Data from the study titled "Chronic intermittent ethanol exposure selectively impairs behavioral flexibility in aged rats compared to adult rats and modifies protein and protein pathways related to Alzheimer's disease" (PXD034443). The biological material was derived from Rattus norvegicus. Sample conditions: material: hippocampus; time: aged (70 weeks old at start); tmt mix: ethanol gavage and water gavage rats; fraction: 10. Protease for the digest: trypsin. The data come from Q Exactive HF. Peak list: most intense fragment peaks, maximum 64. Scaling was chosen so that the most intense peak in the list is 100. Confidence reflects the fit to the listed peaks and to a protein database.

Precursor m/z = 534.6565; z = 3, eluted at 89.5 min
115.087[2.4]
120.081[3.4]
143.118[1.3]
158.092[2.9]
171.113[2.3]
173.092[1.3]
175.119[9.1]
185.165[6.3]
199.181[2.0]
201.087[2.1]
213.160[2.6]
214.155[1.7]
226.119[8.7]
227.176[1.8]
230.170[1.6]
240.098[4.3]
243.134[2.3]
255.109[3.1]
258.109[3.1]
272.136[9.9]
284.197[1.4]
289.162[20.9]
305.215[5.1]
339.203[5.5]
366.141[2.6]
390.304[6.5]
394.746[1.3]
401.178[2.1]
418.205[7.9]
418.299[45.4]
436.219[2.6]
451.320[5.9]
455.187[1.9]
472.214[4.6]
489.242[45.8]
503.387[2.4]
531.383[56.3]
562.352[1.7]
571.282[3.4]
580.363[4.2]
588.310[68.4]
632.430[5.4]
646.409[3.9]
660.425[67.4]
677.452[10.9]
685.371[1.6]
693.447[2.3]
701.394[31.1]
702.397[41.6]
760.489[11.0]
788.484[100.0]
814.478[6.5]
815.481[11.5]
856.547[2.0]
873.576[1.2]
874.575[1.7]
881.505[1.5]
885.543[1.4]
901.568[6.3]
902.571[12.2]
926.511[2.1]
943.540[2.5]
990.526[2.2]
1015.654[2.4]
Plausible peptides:
  [+304.2071]-LLEQILVAENR | 99%
Elemental formula: C65[13C]7H125N17[15N]2O21; Calculated monoisotopic mass: 1600.9473 Da; Error: +0.2 ppm; Intensity explained: 79%; Bond coverage: 10 of 10; Organism: Rattus norvegicus; Neutral mass: 1600.948 Da; Residues the ladder does not order: none
Ion assignments:
m/z 143.118: internal-VA-CO
m/z 158.092: y1-NH3
m/z 171.113: internal-VA
m/z 173.092: internal-AE-CO
m/z 175.119: y1
m/z 185.165: internal-LV-CO
m/z 199.181: internal-IL-CO
m/z 201.087: internal-AE
m/z 213.160: internal-LV
m/z 227.176: internal-IL
m/z 240.098: internal-EQ-H2O
m/z 243.134: internal-LE
m/z 258.109: internal-EQ
m/z 272.136: y2-NH3
m/z 284.197: internal-LVA
m/z 289.162: y2
m/z 305.215: whole tag
m/z 390.304: a1
m/z 401.178: y3-NH3
m/z 418.205: y3
m/z 418.299: b1
m/z 472.214: y4-NH3
m/z 489.242: y4
m/z 503.387: a2
m/z 531.383: b2
m/z 571.282: y5-NH3
m/z 588.310: y5
m/z 632.430: a3
m/z 660.425: b3
m/z 701.394: y6
m/z 760.489: a4
m/z 788.484: b4
m/z 814.478: y7
m/z 873.576: a5
m/z 901.568: b5